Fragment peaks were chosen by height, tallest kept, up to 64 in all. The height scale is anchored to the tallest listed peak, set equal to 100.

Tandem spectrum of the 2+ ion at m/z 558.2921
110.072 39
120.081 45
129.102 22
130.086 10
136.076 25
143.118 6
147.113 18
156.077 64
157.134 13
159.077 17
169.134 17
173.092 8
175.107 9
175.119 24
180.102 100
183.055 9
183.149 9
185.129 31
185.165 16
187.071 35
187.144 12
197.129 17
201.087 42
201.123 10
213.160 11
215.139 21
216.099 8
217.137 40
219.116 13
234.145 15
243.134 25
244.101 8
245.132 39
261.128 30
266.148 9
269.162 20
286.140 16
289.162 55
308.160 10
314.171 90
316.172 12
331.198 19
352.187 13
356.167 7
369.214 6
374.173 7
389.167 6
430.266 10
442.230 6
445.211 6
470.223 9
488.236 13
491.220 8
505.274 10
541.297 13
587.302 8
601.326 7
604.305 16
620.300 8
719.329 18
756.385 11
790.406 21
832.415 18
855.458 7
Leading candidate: IM(ox)VTATDVIH [about even, 55%]; else another sequence or form [about even, 45%]
Assignments: y1 (156.077) | y2 (269.162) | y7 (756.385) | y8 (855.458) | b2 (261.128) | b2-CH4SO (197.129) | H immonium (110.072)

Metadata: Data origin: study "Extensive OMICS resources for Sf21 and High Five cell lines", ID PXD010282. Species listed for the study: Spodoptera frugiperda and Trichoplusia ni. The sample: strain: Sf21; material: cells; extract: tryptic peptides, high pH reversed-phase prefractionated; method: MaxQuant Andromeda peak list, HCD FTMS. Digestion: trypsin. Fragment peaks have been charge-reduced to 1+ wherever their charge could be determined.